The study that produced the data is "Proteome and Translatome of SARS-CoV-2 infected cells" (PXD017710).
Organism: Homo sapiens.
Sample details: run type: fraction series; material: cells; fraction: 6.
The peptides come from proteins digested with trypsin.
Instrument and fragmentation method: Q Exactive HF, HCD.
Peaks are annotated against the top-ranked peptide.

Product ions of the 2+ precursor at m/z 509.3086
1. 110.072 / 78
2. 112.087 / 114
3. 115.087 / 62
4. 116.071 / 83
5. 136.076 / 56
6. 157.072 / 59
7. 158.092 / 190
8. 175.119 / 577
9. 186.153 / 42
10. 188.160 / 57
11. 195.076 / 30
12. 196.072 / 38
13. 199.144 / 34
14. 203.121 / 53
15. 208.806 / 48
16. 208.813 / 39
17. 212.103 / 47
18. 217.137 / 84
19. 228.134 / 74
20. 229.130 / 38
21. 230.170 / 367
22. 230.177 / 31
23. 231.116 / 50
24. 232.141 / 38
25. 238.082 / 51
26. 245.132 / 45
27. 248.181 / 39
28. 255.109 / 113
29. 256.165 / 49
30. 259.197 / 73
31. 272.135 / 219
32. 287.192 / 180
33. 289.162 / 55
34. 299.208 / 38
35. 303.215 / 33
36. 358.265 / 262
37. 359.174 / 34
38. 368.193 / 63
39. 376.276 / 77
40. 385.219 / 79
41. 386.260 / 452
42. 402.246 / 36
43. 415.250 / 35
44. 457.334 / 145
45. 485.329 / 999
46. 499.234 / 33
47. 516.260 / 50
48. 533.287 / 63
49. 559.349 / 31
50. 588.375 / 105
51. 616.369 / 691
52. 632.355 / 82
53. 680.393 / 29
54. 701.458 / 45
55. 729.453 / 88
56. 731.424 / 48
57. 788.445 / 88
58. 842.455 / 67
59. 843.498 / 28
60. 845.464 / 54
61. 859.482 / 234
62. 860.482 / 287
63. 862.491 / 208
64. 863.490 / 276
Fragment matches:
y1 +R 175.119
y2 +N 289.162
y3 +L 402.246
y4 +M 533.287
y5 +V 632.355
y6 +V 731.424
b1 +[TMT6plex]-G 287.192
b2 +V 386.260
b3 +V 485.329
b4 +M 616.369
b5 +L 729.453
b6 +N 843.498
y1-NH3 158.092
y2-NH3 272.135
y3-NH3 385.219
y4-NH3 516.260
a1 259.197
a2 358.265
a3 457.334
a4 588.375
a5 701.458
internal VV 199.144
internal VM-CO 203.121
internal ML-CO 217.137
internal LN 228.134
internal VM 231.116
internal ML 245.132
internal MLN 359.174
imm(R-NH3) 112.087
intact tag 230.170
Best hit: [TMT6plex]-GVVMLNR
How sure: 99%
Formula: C41[13C]4H81N12[15N]O11S | Calculated mass: 1016.6004 Da | Error: +2.2 ppm | Intensity explained: 68% | Protein match: Tyrosine-protein phosphatase non-receptor type 1 (PTPN1, P18031) | Species: Homo sapiens